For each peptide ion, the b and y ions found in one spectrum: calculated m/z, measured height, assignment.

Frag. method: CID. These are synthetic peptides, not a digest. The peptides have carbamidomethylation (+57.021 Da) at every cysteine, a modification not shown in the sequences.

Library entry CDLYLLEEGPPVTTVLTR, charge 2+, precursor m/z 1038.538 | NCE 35
[983.588:1000] y9,[1093.487:390] b9,[1169.652:280] y11,
[1298.695:280] y12,[907.423:180] b7,[1411.779:160] y13,
[690.414:130] y6,[778.380:130] b6,[389.251:80] y3,
[665.296:80] b5,[886.536:70] y8,[1386.661:70] b12,
[1524.863:60] y14,[901.009:50] y16 2+,[1687.825:50] b15,
[488.319:40] y4,[552.212:40] b4,[844.467:40] y15 2+,
[958.522:40] y17 2+,[1487.709:40] b13,[589.367:30] y5,
[706.393:30] y13 2+,[1901.957:30] b17,[492.298:20] y9 2+,
[585.330:20] y11 2+,[762.935:20] y14 2+,[1190.540:20] b10,
[1801.011:20] y16,[789.483:10] y7,[1287.593:10] b11

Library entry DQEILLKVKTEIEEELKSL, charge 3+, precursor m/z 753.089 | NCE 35
[1020.067:1000] b17 2+,[956.020:610] b16 2+,[1007.588:580] y17 2+,
[886.524:570] y15 2+,[709.393:430] y12 2+,[943.066:360] y16 2+,
[373.135:250] b3,[829.982:240] y14 2+,[939.551:210] b8,
[899.478:200] b15 2+,[773.440:190] y13 2+,[486.219:180] b4,
[847.441:180] y7,[599.304:170] b5,[712.388:170] b6,
[960.525:140] y8,[718.398:120] y6,[244.093:110] b2,
[834.956:110] b14 2+,[1190.615:110] y10,[1063.583:100] b18 2+,
[347.229:80] y3,[460.313:80] y4,[1067.646:80] b9,
[659.859:70] y11 2+,[770.435:70] b13 2+,[1071.617:70] y18 2+,
[649.372:60] b11 2+,[1089.567:60] y9,[589.356:50] y5,
[219.134:40] y2,[584.850:40] b10 2+,[705.914:30] b12 2+,
[840.483:30] b7,[1168.694:30] b10,[1297.736:30] b11,
[470.279:20] b8 2+,[1318.710:20] y11,[1410.820:20] b12,
[1539.863:20] b13,[1417.778:10] y12,[1668.905:10] b14

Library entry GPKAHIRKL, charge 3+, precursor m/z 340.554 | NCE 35
[302.682:1000] b6 2+,[433.290:595] y7 2+,[444.780:459] b8 2+,
[265.195:270] y4 2+,[246.140:216] b5 2+,[369.243:216] y6 2+,
[416.298:216] y3,[491.272:216] b5,[529.382:216] y4,
[283.176:108] b3,[155.081:81] b2,[333.724:81] y5 2+,
[132.102:54] y1,[208.653:54] y3 2+,[260.197:54] y2,
[481.817:54] y8 2+

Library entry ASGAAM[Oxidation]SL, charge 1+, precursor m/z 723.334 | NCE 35
[505.208:1000] b6,[592.240:750] b7,[366.169:520] y3,
[565.265:450] y6,[437.206:280] y4,[652.297:140] y7,
[358.172:110] b5,[508.244:100] y5,[219.134:60] y2,
[287.135:20] b4